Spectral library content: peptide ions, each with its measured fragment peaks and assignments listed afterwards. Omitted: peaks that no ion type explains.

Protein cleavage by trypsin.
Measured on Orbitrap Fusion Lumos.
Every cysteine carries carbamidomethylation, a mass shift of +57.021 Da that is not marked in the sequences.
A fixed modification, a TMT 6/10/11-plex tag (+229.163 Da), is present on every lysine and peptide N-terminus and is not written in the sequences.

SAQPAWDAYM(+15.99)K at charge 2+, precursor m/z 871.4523
136.076	3	immonium Y
159.091	5	immonium W
230.170	79	cleaved tag
289.207	10	a1
317.202	29	b1
360.244	15	a2
376.275	28	y1
388.239	52	b2
459.312	28	y2-CH4SO
470.203	13	int(PAWD)
488.302	29	a3
516.297	84	b3
613.349	8	b4
622.374	22	y3-CH4SO
656.393	9	a5
684.386	16	b5
693.412	33	y4-CH4SO
757.409	6	y4
808.438	14	y5-CH4SO
839.453	100	p-CH4SO 2+
985.494	30	b7
994.519	17	y6-CH4SO
1056.530	17	b8
1065.555	8	y7-CH4SO
1162.608	52	y8-CH4SO
1191.599	19	a9
1219.599	7	b9
Match probability: 99%

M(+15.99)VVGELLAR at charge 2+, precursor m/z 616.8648
158.092	1	y1-NH3
175.118	9	y1
229.129	4	y2-NH3
230.170	13	cleaved tag
246.155	1	y2
412.274	3	b2-CH4SO
472.323	4	y4
511.343	3	b3-CH4SO
568.365	1	b4-CH4SO
584.865	100	p-CH4SO 2+
658.388	2	y6
697.407	13	b5-CH4SO
757.456	6	y7
761.404	4	b5
810.491	8	b6-CH4SO
839.502	1	y8-NH3
856.523	7	y8
874.489	2	b6
923.575	3	b7-CH4SO
994.616	2	b8-CH4SO
Match probability: 99%

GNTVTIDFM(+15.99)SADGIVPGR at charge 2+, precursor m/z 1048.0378
120.080	4	immonium F
158.092	3	y1-NH3
175.119	9	y1
230.170	23	cleaved tag
259.197	4	a1
287.191	8	b1
312.166	23	y3-NH3
329.193	30	y3
373.239	8	a2
401.234	14	b2
428.261	6	y4
474.287	23	a3
502.282	28	b3
573.355	14	a4
583.338	5	b4-H2O
598.367	98	y6
601.350	27	b4
674.403	4	a5
684.387	8	b5-H2O
702.397	27	b5
784.430	9	y8
787.484	6	a6
815.481	7	b6
871.459	6	y9
902.511	5	a7
930.508	38	b7
1016.038	100	p-CH4SO 2+
1077.576	14	b8
1101.567	25	y11-CH4SO
1216.591	7	y12-CH4SO
1329.678	10	y13-CH4SO
1430.721	11	y14-CH4SO
1433.713	8	b12-CH4SO
Match probability: 99%

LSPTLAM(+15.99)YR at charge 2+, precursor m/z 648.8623
136.075	11	immonium Y
158.092	7	y1-NH3
175.118	29	y1
230.170	100	cleaved tag
315.259	21	a1
321.155	14	y2-NH3
338.182	17	y2
343.253	40	b1
402.291	17	a2
430.285	43	b2
600.393	6	a4
610.375	11	b4-H2O
628.386	26	b4
713.474	14	a5
741.469	30	b5
803.441	31	y7-CH4SO
812.507	38	b6
890.472	46	y8-CH4SO
895.544	24	b7-CH4SO
Match probability: 99%